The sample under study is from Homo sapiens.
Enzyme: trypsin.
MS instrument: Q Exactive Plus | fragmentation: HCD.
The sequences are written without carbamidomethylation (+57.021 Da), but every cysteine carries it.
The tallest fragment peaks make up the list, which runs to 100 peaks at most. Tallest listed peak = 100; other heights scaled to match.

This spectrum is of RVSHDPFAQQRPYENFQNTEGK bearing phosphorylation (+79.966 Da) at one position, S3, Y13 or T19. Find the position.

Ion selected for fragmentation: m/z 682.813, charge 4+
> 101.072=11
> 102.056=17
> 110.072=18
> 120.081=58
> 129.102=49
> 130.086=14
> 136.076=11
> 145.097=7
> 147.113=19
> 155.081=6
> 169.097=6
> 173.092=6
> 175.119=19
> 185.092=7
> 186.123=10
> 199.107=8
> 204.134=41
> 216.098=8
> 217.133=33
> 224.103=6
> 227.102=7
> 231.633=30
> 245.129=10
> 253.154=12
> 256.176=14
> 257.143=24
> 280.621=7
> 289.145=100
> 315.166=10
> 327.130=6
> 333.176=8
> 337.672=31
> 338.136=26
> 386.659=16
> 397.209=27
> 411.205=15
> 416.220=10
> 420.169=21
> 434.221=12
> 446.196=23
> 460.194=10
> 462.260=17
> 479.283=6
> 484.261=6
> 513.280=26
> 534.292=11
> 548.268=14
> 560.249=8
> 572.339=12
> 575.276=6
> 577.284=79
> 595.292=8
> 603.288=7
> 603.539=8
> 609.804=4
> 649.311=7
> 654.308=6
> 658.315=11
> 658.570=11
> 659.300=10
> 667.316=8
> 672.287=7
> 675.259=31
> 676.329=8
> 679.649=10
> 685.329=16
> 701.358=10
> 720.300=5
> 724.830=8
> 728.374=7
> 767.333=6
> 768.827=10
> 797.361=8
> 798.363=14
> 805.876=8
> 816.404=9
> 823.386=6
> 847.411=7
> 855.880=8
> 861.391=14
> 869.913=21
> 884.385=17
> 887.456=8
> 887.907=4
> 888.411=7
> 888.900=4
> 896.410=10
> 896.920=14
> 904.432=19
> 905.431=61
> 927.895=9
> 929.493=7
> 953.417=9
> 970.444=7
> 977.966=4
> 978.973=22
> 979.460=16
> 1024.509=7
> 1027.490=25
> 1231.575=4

The modification is assigned to S3: RVS[+79.9663]HDPFAQQRPYENFQNTEGK. Compatible with b5^2+ at 338.136, b5 at 675.259 and y15^2+ at 905.431: S3. Not compatible: Y13. It is S3, and not T19, that fits b5^2+ at 338.136, b5 at 675.259 and y15^2+ at 905.431.

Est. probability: 99%
Fragment annotation:
- immonium Q, 101.072
- immonium E, 102.056
- immonium H, 110.072
- b2-17^2+, 120.081
- y1-18, 129.102
- y1-17, 130.086
- immonium Y, 136.076
- y1, 147.113
- y2-18, 186.123
- y2, 204.134
- NT internal, 216.098
- PF-28 internal, 217.133
- b4-98^2+, 231.633
- PF internal, 245.129
- b2, 256.176
- b4^2+, 280.621
- b5-98^2+, 289.145
- y3-18, 315.166
- y3, 333.176
- b6-98^2+, 337.672
- b5^2+, 338.136
- b6^2+, 386.659
- b7-98^2+, 411.205
- y4-18, 416.220
- y4, 434.221
- b7^2+, 460.194
- b4-98, 462.260
- AQQR internal, 484.261
- y5, 548.268
- b5-98, 577.284
- parent-98^4+, 658.315
- parent-98^4+ isotope, 658.570
- y6-17, 659.300
- b5, 675.259
- y6, 676.329
- y17^3+, 685.329
- b12-98^2+, 701.358
- y13-17^2+, 797.361
- y13^2+, 805.876
- y7, 823.386
- b14-98^2+, 847.411
- b21^3+, 861.391
- y14^2+, 869.913
- b14^2+, 896.410
- y15-17^2+, 896.920
- b15-98^2+, 904.432
- y15^2+, 905.431
- b15^2+, 953.417
- y16-17^2+, 970.444
- b16-98^2+, 977.966
- y16^2+, 978.973
- y17^2+, 1027.490